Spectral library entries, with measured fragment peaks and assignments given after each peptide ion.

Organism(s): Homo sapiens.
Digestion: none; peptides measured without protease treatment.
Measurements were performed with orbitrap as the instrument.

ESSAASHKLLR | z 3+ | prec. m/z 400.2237
84.04; 15 immonium E-H2O
84.08; 15 immonium K-NH3
86.10; 17 immonium L/I
102.06; 12 a(1)+
110.07; 39 immonium H
113.07; 3
115.09; 4 AA-CO internal
126.06; 17
129.07; 5
129.10; 17
131.08; 16 SA-CO internal
143.08; 2 AA internal
145.10; 2
147.08; 3 SS-CO internal
154.05; 2
159.08; 17 SA internal
171.08; 20
171.11; 4
175.07; 2 SS internal
175.12; 20 y(1)+
181.06; 3
185.09; 6
189.09; 3 a(2)+
197.10; 3 SH-CO internal
197.13; 17
199.07; 10 b(2)-H2O+
201.12; 3
208.07; 2
213.09; 4
215.14; 20
217.02; 4
225.10; 13 SH internal
225.12; 2
230.11; 5 SAA internal
268.09; 3
286.10; 6 b(3)-H2O+
288.20; 7 y(2)+
304.14; 6
322.19; 2
329.14; 3
335.65; 2 b(7)++
339.12; 7
351.21; 9
357.14; 2 b(4)-H2O+
382.21; 3
386.20; 3
431.27; 2
440.24; 3
478.25; 11
498.79; 3
529.38; 38 y(4)+
537.29; 8
568.32; 12
634.34; 75
666.44; 46 y(5)+
701.41; 15
753.47; 65 y(6)+
780.36; 5 b(8)-H2O+
806.50; 16 y(7)-H2O+
824.50; 100 y(7)+
895.55; 65 y(8)+
955.49; 24
982.58; 64 y(9)+
1069.61; 10 y(10)+
Est. probability: 0.99